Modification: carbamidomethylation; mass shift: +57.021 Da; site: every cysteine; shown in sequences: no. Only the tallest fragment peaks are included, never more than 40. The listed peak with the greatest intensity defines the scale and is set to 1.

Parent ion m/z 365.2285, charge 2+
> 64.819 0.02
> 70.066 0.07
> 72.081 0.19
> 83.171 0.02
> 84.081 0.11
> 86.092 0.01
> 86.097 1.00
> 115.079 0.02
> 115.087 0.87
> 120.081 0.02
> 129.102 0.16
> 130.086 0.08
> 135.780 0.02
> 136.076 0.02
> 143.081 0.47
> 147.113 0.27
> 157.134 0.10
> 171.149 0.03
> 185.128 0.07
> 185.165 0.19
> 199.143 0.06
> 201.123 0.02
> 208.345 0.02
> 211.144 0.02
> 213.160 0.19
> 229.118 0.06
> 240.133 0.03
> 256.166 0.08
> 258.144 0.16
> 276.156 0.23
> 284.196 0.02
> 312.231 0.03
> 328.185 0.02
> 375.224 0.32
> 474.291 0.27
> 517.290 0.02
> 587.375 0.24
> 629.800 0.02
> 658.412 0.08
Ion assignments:
* 147.113 = y1
* 276.156 = y2
* 375.224 = y3
* 474.291 = y4
* 587.375 = y5
* 658.412 = y6
* 143.081 = b2
* 256.166 = b3
* 129.102 = y1-H2O
* 130.086 = y1-NH3
* 258.144 = y2-H2O
* 115.087 = a2
* 157.134 = AL-CO internal
* 171.149 = VV-CO internal
* 185.128 = AL internal
* 185.165 = LV-CO internal
* 199.143 = VV internal
* 201.123 = VE-CO internal
* 213.160 = LV internal
* 229.118 = VE internal
* 284.196 = ALV internal
* 328.185 = VVE internal
* 72.081 = imm. V
* 84.081 = imm. K-NH3
* 86.097 = imm. L/I
ID: AALVVEK
Match confidence: very strong, 99%
PTMs: none; Monoisotopic mass: 728.4432 Da; Explained intensity: 94%; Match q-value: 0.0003; Protein: Ganglioside GM2 activator (GM2A, H0YR99); Protein's organism: Taeniopygia guttata

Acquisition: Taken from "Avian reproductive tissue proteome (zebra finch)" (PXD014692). The sample was sourced from Taeniopygia guttata. Recorded for this sample: run type: fraction series; extract: RIPA buffer protein extract, SDS-PAGE in-gel tryptic digest. Cleavage enzyme: trypsin. MS instrument: Q Exactive | fragmentation: HCD.